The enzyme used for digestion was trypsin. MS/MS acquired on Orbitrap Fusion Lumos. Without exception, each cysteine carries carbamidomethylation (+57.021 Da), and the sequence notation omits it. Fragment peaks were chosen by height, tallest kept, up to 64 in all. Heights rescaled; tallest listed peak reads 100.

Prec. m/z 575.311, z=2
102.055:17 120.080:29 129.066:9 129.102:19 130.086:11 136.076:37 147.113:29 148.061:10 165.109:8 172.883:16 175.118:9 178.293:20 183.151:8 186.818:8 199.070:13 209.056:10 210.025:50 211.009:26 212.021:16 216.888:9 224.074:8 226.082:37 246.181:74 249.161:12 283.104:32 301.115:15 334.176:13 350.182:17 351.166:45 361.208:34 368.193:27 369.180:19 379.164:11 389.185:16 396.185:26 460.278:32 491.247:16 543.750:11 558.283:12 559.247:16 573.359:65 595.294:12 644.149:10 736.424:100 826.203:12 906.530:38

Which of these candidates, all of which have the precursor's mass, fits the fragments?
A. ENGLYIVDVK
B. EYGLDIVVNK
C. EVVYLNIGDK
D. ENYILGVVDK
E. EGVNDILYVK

A
In terms of matched b and y ions, the counts are 8 for A, 1 for B, 2 for C, 4 for D and 2 for E.

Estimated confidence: 99%
What each peak is: 147.113 y1 | 246.181 y2 | 361.208 y3 | 460.278 y4 | 573.359 y5 | 736.424 y6 | 906.530 y8 | 301.115 b3 | 129.102 y1-H2O | 130.086 y1-NH3 | 226.082 b2-H2O | 283.104 b3-H2O | 396.185 b4-H2O | 559.247 b5-H2O | 102.055 a1 | 334.176 int. GLY | 491.247 int. YIVD | 136.076 immonium Y